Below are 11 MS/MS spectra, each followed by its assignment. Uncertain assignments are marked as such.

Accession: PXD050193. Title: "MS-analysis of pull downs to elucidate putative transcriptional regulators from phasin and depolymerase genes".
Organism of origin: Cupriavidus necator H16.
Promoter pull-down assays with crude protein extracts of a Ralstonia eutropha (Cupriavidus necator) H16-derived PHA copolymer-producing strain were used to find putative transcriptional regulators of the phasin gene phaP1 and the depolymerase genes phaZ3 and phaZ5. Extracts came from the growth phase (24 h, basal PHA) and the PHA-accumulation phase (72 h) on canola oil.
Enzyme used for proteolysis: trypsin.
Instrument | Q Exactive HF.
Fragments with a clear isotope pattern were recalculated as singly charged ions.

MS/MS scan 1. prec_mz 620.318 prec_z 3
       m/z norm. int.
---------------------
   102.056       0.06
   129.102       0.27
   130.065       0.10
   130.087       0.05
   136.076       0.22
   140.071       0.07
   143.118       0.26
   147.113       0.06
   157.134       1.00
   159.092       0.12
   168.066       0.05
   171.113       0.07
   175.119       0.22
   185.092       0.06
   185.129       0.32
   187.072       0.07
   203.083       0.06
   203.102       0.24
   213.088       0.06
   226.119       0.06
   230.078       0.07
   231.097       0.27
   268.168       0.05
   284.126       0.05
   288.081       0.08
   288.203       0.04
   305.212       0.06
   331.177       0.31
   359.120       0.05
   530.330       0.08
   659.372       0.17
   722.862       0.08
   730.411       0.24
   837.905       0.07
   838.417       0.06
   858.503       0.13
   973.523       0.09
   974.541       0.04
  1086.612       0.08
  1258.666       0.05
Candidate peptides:
1. ALTEADGDLDKAEELLR [confident]
Monoisotopic mass: 1857.9320 Da
Fragment matches: 102.056 immonium E | 157.134 a2 | 175.119 y1 | 185.129 b2 | 187.072 internal AD | 203.102 internal TE-CO | 213.088 internal TE-H2O | 231.097 internal TE | 268.168 b3-H2O | 288.081 internal DGD | 288.203 y2 | 359.120 internal ADGD | 530.330 y4 | 659.372 y5 | 722.862 y13(2+) | 730.411 y6 | 837.905 y15(2+) | 858.503 y7 | 973.523 y8 | 1086.612 y9 | 1258.666 y11

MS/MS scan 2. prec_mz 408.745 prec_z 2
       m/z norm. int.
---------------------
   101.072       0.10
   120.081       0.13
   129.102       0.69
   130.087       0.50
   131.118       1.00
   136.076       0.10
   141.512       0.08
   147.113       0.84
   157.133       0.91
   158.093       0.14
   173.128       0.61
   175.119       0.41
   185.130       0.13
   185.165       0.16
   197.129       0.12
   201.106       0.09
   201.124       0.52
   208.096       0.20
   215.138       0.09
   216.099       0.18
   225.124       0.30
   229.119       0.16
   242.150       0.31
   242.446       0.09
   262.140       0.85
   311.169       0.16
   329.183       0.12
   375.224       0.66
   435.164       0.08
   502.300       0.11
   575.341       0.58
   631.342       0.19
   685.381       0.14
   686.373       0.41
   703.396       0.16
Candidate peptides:
1. IQSILDK [confident]
Monoisotopic mass: 815.4753 Da
Fragment matches: 101.072 immonium Q | 129.102 y1-H2O | 130.087 y1-NH3 | 147.113 y1 | 173.128 internal SI-CO | 201.124 internal SI | 216.099 internal QS | 225.124 b2-NH3 | 229.119 internal LD | 242.150 b2 | 262.140 y2 | 311.169 b3-H2O | 329.183 b3 | 375.224 y3 | 575.341 y5 | 686.373 y6-NH3 | 703.396 y6

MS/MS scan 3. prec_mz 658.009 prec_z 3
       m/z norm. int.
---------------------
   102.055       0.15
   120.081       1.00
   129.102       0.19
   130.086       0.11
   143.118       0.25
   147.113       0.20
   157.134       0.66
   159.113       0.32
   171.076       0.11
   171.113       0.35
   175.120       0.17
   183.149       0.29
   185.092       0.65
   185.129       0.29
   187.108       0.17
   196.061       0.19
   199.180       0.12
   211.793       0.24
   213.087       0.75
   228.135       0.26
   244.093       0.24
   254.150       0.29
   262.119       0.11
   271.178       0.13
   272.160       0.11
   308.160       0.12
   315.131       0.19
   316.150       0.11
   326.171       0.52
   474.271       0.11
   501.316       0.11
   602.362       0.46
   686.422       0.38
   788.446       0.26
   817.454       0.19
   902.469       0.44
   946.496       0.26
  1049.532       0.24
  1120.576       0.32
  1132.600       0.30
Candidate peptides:
1. DPILGLNEAFNADTRPTK [probable]
Monoisotopic mass: 1971.0062 Da
Fragment matches: 102.055 immonium E | 120.081 immonium F | 129.102 y1-H2O | 130.086 y1-NH3 | 143.118 internal LG-CO | 147.113 y1 | 171.113 internal LG | 185.092 a2 | 213.087 b2 | 228.135 internal LN | 244.093 internal NE | 262.119 internal FN | 308.160 b3-H2O | 315.131 internal NEA | 326.171 b3 | 501.316 y4 | 602.362 y5 | 902.469 y8 | 1049.532 y9 | 1120.576 y10

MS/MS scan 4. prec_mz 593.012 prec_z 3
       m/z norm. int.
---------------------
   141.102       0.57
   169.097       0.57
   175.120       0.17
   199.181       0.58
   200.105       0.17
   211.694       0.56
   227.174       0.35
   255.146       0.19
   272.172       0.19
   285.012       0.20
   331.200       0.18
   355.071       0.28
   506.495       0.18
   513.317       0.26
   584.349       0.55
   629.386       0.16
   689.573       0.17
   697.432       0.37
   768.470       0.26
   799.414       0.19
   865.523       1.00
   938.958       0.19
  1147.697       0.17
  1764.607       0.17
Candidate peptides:
1. LLEEISNLPAIAQLPR [confident]
Monoisotopic mass: 1776.0145 Da
Fragment matches: 141.102 internal PA-CO | 169.097 internal PA | 175.120 y1 | 199.181 a2 | 227.174 b2 | 255.146 y2-NH3 | 272.172 y2 | 513.317 y4 | 584.349 y5 | 697.432 y6 | 768.470 y7 | 799.414 b7 | 865.523 y8

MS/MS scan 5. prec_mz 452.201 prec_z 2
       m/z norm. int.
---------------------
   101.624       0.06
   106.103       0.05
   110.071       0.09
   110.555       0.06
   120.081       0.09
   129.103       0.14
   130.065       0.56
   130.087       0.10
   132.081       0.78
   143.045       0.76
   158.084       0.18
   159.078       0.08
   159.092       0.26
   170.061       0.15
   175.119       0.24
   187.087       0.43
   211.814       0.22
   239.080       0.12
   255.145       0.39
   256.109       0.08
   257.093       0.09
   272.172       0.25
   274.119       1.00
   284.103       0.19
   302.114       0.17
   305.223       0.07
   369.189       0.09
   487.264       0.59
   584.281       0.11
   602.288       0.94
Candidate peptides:
1. DWDTNPR [confident]
Monoisotopic mass: 902.3882 Da
Fragment matches: 159.092 immonium W | 175.119 y1 | 255.145 y2-NH3 | 272.172 y2 | 274.119 a2 | 284.103 b2-H2O | 302.114 b2 | 369.189 y3-NH3 | 487.264 y4 | 584.281 y5-H2O | 602.288 y5

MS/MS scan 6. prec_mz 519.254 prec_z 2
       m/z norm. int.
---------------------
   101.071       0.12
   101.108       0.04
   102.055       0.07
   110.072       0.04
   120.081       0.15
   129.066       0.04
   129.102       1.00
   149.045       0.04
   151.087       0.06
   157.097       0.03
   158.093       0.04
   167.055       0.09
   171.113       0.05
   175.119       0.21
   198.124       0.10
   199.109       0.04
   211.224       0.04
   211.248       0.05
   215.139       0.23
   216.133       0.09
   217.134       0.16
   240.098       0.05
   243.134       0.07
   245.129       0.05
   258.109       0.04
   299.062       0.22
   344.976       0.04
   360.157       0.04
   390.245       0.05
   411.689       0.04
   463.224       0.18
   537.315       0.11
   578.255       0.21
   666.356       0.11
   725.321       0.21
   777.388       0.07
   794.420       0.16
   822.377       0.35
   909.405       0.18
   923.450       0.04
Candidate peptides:
1. KSPFDSSGGR [confident]
Monoisotopic mass: 1036.4938 Da
Fragment matches: 101.108 a1 | 120.081 immonium F | 158.093 y1-NH3 | 175.119 y1 | 198.124 b2-H2O | 199.109 b2-NH3 | 216.133 b2 | 360.157 internal PFD | 411.689 y8(2+) | 463.224 y5 | 578.255 y6 | 725.321 y7 | 822.377 y8 | 909.405 y9

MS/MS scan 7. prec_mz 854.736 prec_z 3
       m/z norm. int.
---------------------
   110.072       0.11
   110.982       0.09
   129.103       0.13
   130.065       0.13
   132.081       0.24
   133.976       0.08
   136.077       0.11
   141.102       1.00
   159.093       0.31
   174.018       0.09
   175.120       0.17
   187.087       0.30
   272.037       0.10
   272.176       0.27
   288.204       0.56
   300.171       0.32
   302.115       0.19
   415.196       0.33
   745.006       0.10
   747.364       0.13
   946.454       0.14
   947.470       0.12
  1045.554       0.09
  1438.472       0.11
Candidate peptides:
1. LWDVAEQYVHM(+15.99)EVAQGASEDLR [probable]
Monoisotopic mass: 2561.1857 Da
Fragment matches: 110.072 immonium H | 136.077 immonium Y | 159.093 immonium W | 175.120 y1 | 272.176 a2 | 288.204 y2 | 300.171 b2 | 302.115 internal WD | 415.196 b3 | 747.364 y7 | 946.454 y9

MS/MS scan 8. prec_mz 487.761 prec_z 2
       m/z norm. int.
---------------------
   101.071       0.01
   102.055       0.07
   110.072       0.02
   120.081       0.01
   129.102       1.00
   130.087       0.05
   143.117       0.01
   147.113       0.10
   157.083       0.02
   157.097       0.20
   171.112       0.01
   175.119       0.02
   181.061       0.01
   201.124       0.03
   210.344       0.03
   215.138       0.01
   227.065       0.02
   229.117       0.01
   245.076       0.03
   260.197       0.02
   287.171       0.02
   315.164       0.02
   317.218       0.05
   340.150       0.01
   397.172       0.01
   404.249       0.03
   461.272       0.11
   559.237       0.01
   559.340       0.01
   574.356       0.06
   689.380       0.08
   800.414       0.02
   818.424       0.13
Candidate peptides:
1. GVEDLGSGLK [confident]
Monoisotopic mass: 973.5080 Da
Fragment matches: 102.055 immonium E | 129.102 a2 | 130.087 y1-NH3 | 143.117 internal LG-CO | 147.113 y1 | 157.097 b2 | 171.112 internal LG | 201.124 internal VE-CO | 227.065 internal ED-H2O | 229.117 internal VE | 245.076 internal ED | 260.197 y2 | 315.164 internal LGSG | 317.218 y3 | 404.249 y4 | 461.272 y5 | 574.356 y6 | 689.380 y7 | 800.414 y8-H2O | 818.424 y8

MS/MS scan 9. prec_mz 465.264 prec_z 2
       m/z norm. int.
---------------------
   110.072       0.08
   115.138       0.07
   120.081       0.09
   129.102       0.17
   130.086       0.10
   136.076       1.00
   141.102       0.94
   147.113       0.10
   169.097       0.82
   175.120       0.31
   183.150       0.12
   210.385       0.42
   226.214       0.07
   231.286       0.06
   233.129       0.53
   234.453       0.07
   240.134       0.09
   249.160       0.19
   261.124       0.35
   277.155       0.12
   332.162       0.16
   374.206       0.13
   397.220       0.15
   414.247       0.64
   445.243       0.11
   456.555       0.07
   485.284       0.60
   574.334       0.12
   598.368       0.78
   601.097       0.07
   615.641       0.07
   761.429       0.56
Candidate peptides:
1. APYLAPAAR [confident]
Monoisotopic mass: 928.5131 Da
Fragment matches: 136.076 immonium Y | 141.102 a2 | 169.097 b2 | 175.120 y1 | 233.129 internal PY-CO | 240.134 internal APA | 249.160 internal YL-CO | 261.124 internal PY | 277.155 internal YL | 332.162 b3 | 374.206 internal PYL | 397.220 y4-NH3 | 414.247 y4 | 445.243 b4 | 485.284 y5 | 598.368 y6 | 761.429 y7

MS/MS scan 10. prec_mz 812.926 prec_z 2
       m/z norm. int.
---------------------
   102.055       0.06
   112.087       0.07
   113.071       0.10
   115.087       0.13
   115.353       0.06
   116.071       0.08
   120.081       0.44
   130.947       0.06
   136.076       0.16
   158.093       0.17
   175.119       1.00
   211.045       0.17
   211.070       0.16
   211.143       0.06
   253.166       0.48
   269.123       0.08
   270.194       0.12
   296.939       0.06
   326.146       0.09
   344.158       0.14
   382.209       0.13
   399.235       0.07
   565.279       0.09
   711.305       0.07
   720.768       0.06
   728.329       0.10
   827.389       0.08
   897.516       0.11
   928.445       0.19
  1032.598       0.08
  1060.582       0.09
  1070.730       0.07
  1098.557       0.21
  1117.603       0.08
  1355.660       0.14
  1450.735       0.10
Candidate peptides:
1. IREQGLTVYGFGER [confident]
Monoisotopic mass: 1623.8369 Da
Fragment matches: 102.055 immonium E | 112.087 immonium R-NH3 | 120.081 immonium F | 136.076 immonium Y | 158.093 y1-NH3 | 175.119 y1 | 253.166 b2-NH3 | 270.194 b2 | 344.158 y3-NH3 | 382.209 b3-NH3 | 399.235 b3 | 565.279 y5 | 711.305 y6-NH3 | 728.329 y6 | 897.516 b8 | 928.445 y8 | 1060.582 b9 | 1098.557 y10 | 1117.603 b10 | 1355.660 y12 | 1450.735 b13

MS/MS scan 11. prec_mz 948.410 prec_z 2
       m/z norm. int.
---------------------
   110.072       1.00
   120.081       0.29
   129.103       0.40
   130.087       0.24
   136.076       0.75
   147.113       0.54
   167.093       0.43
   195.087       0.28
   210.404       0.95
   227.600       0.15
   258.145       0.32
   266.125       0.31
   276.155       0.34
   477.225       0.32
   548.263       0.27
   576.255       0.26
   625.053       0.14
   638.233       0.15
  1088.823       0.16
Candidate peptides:
1. FYGHAM(+15.99)QGM(+15.99)MGTYLEK [unlikely]
2. FYGHAM(+15.99)QGMM(+15.99)GTYLEK [unlikely]
3. FYGHAMQGM(+15.99)M(+15.99)GTYLEK [unlikely]
Fragment matches for the leading candidate: 110.072 immonium H | 120.081 immonium F | 129.103 y1-H2O | 130.087 y1-NH3 | 136.076 immonium Y | 147.113 y1 | 167.093 internal GH-CO | 195.087 internal GH | 258.145 y2-H2O | 266.125 internal GHA | 276.155 y2 | 548.263 a5 | 576.255 b5